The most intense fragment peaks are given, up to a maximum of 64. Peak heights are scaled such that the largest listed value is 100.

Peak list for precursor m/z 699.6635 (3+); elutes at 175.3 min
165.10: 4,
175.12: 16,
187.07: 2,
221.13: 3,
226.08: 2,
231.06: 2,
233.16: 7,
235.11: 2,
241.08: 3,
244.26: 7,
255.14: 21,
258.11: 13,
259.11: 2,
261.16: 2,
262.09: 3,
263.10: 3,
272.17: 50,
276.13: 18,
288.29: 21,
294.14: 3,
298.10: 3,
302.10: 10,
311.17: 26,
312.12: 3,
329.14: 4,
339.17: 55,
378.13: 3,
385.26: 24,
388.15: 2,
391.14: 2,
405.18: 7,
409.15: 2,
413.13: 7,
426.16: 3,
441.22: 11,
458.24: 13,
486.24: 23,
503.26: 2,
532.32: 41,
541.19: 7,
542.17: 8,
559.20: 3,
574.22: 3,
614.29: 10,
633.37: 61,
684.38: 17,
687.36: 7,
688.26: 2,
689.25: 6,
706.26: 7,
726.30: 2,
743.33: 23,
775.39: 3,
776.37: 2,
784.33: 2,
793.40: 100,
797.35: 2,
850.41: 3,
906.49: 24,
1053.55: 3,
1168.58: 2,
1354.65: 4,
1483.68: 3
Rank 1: (pyro)-QNLFQEADDFLC(cam)TFLPR (confident, 99%)
Modifications: cyclisation to pyroglutamate on the N-terminus and carbamidomethylation on C12; Formula: C95H137N23O29S; Calculated monoisotopic mass: 2095.9673 Da; Measured neutral mass: 2095.969 Da; Order taken from the database: Q1-N2, A7-D8
Annotated peaks: 175.12 is y1, 187.07 is internal-AD, 226.08 is b2, 231.06 is internal-DD, 233.16 is internal-LF-CO, 235.11 is internal-DF-CO, 255.14 is y2-NH3, 258.11 is internal-QE, 261.16 is internal-LF, 262.09 is internal-C(cam)T, 263.10 is internal-DF, 272.17 is y2, 276.13 is internal-FQ, 302.10 is internal-ADD, 311.17 is a3, 329.14 is internal-QEA, 339.17 is b3, 378.13 is internal-DDF, 385.26 is y3, 405.18 is internal-FQE, 458.24 is a4, 486.24 is b4, 503.26 is internal-NLFQ, 532.32 is y4, 614.29 is b5, 633.37 is y5, 743.33 is b6, 775.39 is y6-H2O, 776.37 is y6-NH3, 793.40 is y6, 797.35 is b7-NH3, 906.49 is y7, 1053.55 is y8, 1168.58 is y9, 1354.65 is y11, 1483.68 is y12

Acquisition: Proteins were digested with trypsin. For these measurements the instrument was Q Exactive Plus.